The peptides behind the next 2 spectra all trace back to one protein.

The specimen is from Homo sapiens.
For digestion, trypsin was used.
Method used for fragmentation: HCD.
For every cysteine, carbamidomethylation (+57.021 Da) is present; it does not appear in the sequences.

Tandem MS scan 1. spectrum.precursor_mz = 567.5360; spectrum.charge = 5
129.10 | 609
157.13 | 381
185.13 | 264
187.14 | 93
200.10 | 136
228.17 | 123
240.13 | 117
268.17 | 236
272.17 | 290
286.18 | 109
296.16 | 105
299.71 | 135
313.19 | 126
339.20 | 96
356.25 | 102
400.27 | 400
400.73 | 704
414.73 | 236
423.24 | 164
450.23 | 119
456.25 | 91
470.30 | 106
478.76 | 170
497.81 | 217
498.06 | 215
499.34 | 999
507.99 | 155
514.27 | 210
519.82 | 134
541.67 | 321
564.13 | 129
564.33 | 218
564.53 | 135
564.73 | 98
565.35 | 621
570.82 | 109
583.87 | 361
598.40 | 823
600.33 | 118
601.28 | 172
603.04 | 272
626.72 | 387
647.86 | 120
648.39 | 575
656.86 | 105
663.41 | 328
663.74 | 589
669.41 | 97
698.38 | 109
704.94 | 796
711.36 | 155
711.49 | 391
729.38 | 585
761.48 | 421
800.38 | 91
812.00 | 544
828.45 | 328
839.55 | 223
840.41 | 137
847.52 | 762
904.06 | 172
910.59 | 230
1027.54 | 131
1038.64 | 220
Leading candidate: VKKEDEVQAIATLIEKQAQIVVKPR - secure
Ion assignments: 272.17 -> y2+ +PR | 400.27 -> y3+ +K | 499.34 -> y4+ +V | 598.40 -> y5+ +V | 299.71 -> y5++ | 711.49 -> y6+ +I | 356.25 -> y6++ | 839.55 -> y7+ +Q | 910.59 -> y8+ +A | 1038.64 -> y9+ +Q | 519.82 -> y9++ | 583.87 -> y10++ +K | 648.39 -> y11++ +E | 704.94 -> y12++ +I | 761.48 -> y13++ +L | 507.99 -> y13+++ | 812.00 -> y14++ +T | 541.67 -> y14+++ | 847.52 -> y15++ +A | 565.35 -> y15+++ | 904.06 -> y16++ +I | 603.04 -> y16+++ | 626.72 -> y17+++ +A | 669.41 -> y18+++ +Q | 228.17 -> b2+ +VK | 600.33 -> b5+ +KED | 729.38 -> b6+ +E | 828.45 -> b7+ +V | 414.73 -> b7++ | 478.76 -> b8++ +Q | 1027.54 -> b9+ +A | 514.27 -> b9++ | 570.82 -> b10++ +I | 656.86 -> b12++ +AT | 711.36 -> b6-H2O+ | 647.86 -> b12-H2O++ | 564.13 -> precursor-NH3^5 | 157.13 -> internal-AI-CO | 185.13 -> internal-AI | 200.10 -> internal-QA | 268.17 -> internal-IAT-H2O | 286.18 -> internal-IAT | 313.19 -> internal-QAI | 564.33 -> precursor-NH3^5 isotope | 564.53 -> precursor-NH3^5 2nd isotope | 564.73 -> precursor-NH3^5 3rd isotope

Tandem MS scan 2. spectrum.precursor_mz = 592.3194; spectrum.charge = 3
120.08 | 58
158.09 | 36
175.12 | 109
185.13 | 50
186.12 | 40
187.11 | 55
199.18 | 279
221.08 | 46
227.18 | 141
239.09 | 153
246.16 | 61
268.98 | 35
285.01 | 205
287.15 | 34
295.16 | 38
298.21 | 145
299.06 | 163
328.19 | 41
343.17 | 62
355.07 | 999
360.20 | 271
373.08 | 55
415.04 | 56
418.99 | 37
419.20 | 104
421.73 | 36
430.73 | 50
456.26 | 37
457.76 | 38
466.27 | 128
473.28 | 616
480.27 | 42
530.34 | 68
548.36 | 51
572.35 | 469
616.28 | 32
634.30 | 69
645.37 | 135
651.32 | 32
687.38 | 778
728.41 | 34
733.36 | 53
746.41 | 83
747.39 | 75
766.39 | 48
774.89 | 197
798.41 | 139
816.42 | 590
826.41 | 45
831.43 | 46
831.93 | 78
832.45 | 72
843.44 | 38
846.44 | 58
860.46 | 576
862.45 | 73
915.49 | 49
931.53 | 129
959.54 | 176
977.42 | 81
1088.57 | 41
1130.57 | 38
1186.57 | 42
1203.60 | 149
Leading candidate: LLFRN[Deamidated]TNVEDVLNAR - secure
Ion assignments: 175.12 -> y1+ +R | 246.16 -> y2+ +A | 360.20 -> y3+ +N | 473.28 -> y4+ +L | 572.35 -> y5+ +V | 687.38 -> y6+ +D | 816.42 -> y7+ +E | 915.49 -> y8+ +V | 1130.57 -> y10+ +TN | 774.89 -> y13++ +FRN[Deamidated] | 831.43 -> y14++ +L | 227.18 -> b2+ +LL | 530.34 -> b4+ +FR | 645.37 -> b5+ +N[Deamidated] | 746.41 -> b6+ +T | 860.46 -> b7+ +N | 430.73 -> b7++ | 959.54 -> b8+ +V | 480.27 -> b8++ | 1088.57 -> b9+ +E | 1203.60 -> b10+ +D | 158.09 -> y1-NH3+ | 343.17 -> y3-NH3+ | 456.26 -> y4-NH3+ | 798.41 -> y7-H2O+ | 766.39 -> y13-NH3++ | 728.41 -> b6-H2O+ | 843.44 -> b7-NH3+ | 421.73 -> b7-H2O++ | 1186.57 -> b10-NH3+ | 199.18 -> a2+ | 931.53 -> a8+ | 328.19 -> internal-DVL | 419.20 -> internal-FRN[Deamidated] | 120.08 -> imm. F | 831.93 -> y14++ isotope

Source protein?
Coiled-coil domain-containing protein 43 (CCDC43, Q96MW1).

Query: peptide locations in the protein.
VKKEDEVQAIATLIEKQAQIVVKPR (94-118), LLFRNTNVEDVLNAR (163-177).

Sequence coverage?
Of the 224 residues in the protein, the peptides cover 40, or 18%.